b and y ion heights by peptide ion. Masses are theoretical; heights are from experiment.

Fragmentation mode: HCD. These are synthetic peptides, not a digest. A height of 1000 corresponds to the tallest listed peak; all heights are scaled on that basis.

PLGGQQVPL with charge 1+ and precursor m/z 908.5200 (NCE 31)
211.144   80 <b(2)>
229.155   130 <y(2)>
325.187   100 <b(4)>
453.246   450 <b(5)>
581.304   1000 <b(6)>
680.373   930 <b(7)>

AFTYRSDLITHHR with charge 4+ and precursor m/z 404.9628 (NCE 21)
175.119   40 <y(1)>
219.113   70 <b(2)>
225.122   20 <y(3) 2+>
275.646   40 <y(4) 2+>
312.178   30 <y(2)>
388.730   50 <y(6) 2+>
433.230   70 <y(10) 3+>
449.237   50 <y(3)>
466.913   1000 <y(11) 3+>
515.936   250 <y(12) 3+>
550.284   80 <y(4)>
649.342   10 <y(10) 2+>

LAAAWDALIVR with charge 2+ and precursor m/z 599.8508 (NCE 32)
175.119   150 <y(1)>
185.128   640 <b(2)>
256.166   520 <b(3)>
274.187   60 <y(2)>
327.203   100 <b(4)>
387.271   90 <y(3)>
436.753   60 <y(7) 2+>
500.355   120 <y(4)>
513.282   20 <b(5)>
571.393   410 <y(5)>
628.309   20 <b(6)>
686.420   770 <y(6)>
872.499   1000 <y(7)>
943.536   550 <y(8)>
1014.573   740 <y(9)>
1085.610   200 <y(10)>

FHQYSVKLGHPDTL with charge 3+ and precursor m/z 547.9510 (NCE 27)
132.102   150 <y(1)>
233.150   350 <y(2)>
285.135   1000 <b(2)>
332.148   40 <b(5) 2+>
348.177   30 <y(3)>
376.701   20 <y(7) 2+>
413.193   260 <b(3)>
440.748   120 <y(8) 2+>
445.229   690 <y(4)>
445.730   20 <b(7) 2+>
490.282   20 <y(9) 2+>
502.272   80 <b(8) 2+>
530.782   20 <b(9) 2+>
533.798   40 <y(10) 2+>
576.257   70 <b(4)>
582.288   70 <y(5)>
599.312   750 <b(10) 2+>
615.330   100 <y(11) 2+>
639.310   150 <y(6)>
647.838   20 <b(11) 2+>
663.289   100 <b(5)>
679.359   390 <y(12) 2+>
705.352   250 <b(12) 2+>
747.889   160 <y(13) 2+>
752.394   230 <y(7)>
755.875   120 <b(13) 2+>
762.357   120 <b(6)>
880.489   110 <y(8)>
890.452   20 <b(7)>
979.557   10 <y(9)>
1060.557   10 <b(9)>
1066.589   30 <y(10)>

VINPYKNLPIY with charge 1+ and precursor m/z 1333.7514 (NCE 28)
327.203   70 <b(3)>
392.218   20 <y(3)>
424.255   30 <b(4)>
505.302   10 <y(4)>
587.319   50 <b(5)>
715.414   120 <b(6)>
747.440   90 <y(6)>
829.457   250 <b(7)>
942.541   1000 <b(8)>
1007.556   170 <y(8)>
1039.594   30 <b(9)>
1121.599   60 <y(9)>
1152.678   100 <b(10)>

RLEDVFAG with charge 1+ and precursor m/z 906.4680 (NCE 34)
270.192   50 <b(2)>
294.145   20 <y(3)>
399.235   150 <b(3)>
514.262   1000 <b(4)>
613.330   80 <b(5)>
760.399   60 <b(6)>
831.436   90 <b(7)>

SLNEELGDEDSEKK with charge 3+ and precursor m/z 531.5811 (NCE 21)
201.123   190 <b(2)>
315.166   10 <b(3)>
454.204   20 <y(8) 2+>
510.746   30 <y(9) 2+>
575.267   50 <y(10) 2+>
639.788   90 <y(11) 2+>
696.810   1000 <y(12) 2+>
753.352   20 <y(13) 2+>

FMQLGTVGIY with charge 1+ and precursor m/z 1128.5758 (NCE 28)
182.081   30 <y(1)>
279.116   141 <b(2)>
295.165   40 <y(2)>
352.187   51 <y(3)>
407.175   1000 <b(3)>
451.255   61 <y(4)>
520.259   384 <b(4)>
552.303   51 <y(5)>
577.280   293 <b(5)>
609.324   71 <y(6)>
678.328   384 <b(6)>
722.408   151 <y(7)>
777.396   323 <b(7)>
834.418   394 <b(8)>
850.467   71 <y(8)>
947.502   212 <b(9)>